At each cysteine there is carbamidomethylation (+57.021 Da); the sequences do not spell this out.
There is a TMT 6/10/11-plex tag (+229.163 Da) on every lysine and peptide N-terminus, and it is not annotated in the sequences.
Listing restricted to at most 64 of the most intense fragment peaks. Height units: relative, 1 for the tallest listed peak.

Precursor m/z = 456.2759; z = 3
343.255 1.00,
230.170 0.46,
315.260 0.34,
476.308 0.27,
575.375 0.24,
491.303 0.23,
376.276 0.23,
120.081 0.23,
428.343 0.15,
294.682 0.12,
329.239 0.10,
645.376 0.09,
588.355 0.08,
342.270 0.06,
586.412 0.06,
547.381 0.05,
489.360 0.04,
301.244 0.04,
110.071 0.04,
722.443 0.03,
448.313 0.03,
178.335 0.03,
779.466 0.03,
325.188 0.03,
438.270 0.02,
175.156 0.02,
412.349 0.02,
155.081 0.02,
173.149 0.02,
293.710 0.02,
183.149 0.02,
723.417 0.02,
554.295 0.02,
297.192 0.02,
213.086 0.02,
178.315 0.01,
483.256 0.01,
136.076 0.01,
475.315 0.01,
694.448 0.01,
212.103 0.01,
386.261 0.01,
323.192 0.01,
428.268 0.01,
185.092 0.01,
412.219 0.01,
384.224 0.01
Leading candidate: VFVFGPDK
Certainty: very high
Theoretical neutral mass: 1365.8062 Da
Intensity explained: 53%
From protein: Peroxiredoxin-6 (PRDX6, P30041)
Order taken from the database: none
Interpreted peaks:
| m/z | ion |
|---|---|
| 230.170 | tag ion |
| 476.308 | b2 |
| 575.375 | b3 |
| 491.303 | y2 |
| 376.276 | y1 |
| 120.081 | immonium F |
| 294.682 | y3 2+ |
| 329.239 | b1 |
| 645.376 | y4 |
| 588.355 | y3 |
| 547.381 | a3 |
| 301.244 | a1 |
| 722.443 | b4 |
| 448.313 | a2 |
| 779.466 | b5 |
| 155.081 | int(GP) |
| 213.086 | int(PD) |
| 694.448 | a4 |
| 323.192 | y4 2+ |
| 185.092 | int(PD-CO) |

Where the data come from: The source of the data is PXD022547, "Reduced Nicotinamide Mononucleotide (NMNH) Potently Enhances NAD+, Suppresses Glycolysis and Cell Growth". In terms of species, the sample is from Homo sapiens. Experimental condition: material: cultured cells. The peptides come from proteins digested with trypsin. Fragmentation by HCD; spectra measured on Orbitrap Fusion Lumos.